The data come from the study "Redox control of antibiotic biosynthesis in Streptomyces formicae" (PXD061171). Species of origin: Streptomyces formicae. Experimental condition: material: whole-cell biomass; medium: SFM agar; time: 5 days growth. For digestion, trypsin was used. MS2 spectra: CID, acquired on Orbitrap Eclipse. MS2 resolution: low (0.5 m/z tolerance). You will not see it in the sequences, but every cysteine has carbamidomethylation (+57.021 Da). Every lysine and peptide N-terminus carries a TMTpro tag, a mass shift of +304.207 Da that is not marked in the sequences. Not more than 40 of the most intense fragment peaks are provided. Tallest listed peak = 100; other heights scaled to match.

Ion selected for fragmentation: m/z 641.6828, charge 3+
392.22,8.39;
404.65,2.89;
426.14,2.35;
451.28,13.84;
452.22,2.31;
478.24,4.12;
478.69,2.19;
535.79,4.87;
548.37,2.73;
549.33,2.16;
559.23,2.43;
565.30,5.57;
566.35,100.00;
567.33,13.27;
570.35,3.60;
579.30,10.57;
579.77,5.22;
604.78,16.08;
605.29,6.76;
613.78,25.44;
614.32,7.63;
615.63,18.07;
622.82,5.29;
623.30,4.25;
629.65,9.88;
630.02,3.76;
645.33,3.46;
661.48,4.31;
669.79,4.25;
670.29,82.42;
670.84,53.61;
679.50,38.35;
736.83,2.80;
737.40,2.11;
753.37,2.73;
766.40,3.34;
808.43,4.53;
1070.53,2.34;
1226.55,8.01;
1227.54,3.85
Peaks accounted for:
451.28	y1
566.35	y2
392.22	b1
645.33	b4
808.43	b5
478.24	b6^2
1070.53	b7
535.79	b7^2
579.30	b8^2
622.82	b9^2
736.83	b11^2
548.37	y2-18
661.48	y3-18
570.35	b8-18^2
1226.55	b9-18
613.78	b9-18^2
670.29	b10-18^2
679.50	y3 or b10^2
452.22	y1 M+1
567.33	y2 M+1
1227.54	b9-18 M+1
Putative peptide: SPGVYFDSSIDK, near certain, 99%
Theoretical neutral mass: 1922.0282 Da
Matched intensity: 69%
Protein: DNA-directed RNA polymerase subunit beta (rpoB, A0A291QE99)
Stretches of unproven order: P2-V4